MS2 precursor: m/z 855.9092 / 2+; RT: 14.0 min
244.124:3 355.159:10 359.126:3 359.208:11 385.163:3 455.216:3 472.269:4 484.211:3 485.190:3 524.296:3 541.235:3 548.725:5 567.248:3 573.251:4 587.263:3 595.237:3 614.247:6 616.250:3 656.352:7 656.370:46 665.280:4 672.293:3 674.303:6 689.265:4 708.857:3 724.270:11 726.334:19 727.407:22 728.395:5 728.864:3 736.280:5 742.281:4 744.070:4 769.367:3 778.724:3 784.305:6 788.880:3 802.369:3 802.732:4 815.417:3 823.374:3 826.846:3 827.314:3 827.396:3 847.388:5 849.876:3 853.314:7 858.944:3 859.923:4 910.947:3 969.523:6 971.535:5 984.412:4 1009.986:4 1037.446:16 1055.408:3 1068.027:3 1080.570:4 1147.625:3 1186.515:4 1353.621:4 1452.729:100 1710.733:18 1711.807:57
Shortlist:
1. EEPEQEEIAPSLPSR: 90%
Chemical formula: C72H115N19O29
Calculated monoisotopic mass: 1709.8108 Da
Mass error: -4.1 ppm
Protein match: Actin-binding protein (ABP1, P15891)
Protein's organism: Saccharomyces cerevisiae
Precursor neutral mass: 1709.804 Da
Residues the ladder does not order: P3-E4, Q5-E6, E7-I8, P10-L12, P13-R15
Assignments: y13 (1452.73), y6 (656.37), y7 (727.41), b9-H2O (1037.45), y3 (359.21), b6-H2O (724.27), PEQ internal (355.16), b7-H2O (853.31), y9 (969.52), p-NH3 2+ (847.39), b6 (742.28), b8 (984.41), y10-H2O (1080.57), b4 (485.19), b5-H2O (595.24)

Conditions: The analysed material came from Saccharomyces cerevisiae. Recorded for this sample: strain: BY4741; material: isolated vacuoles; genotype: vps35 deletion; time: stationary phase. Enzymatic digestion was performed using trypsin. Data acquired on timsTOF Pro.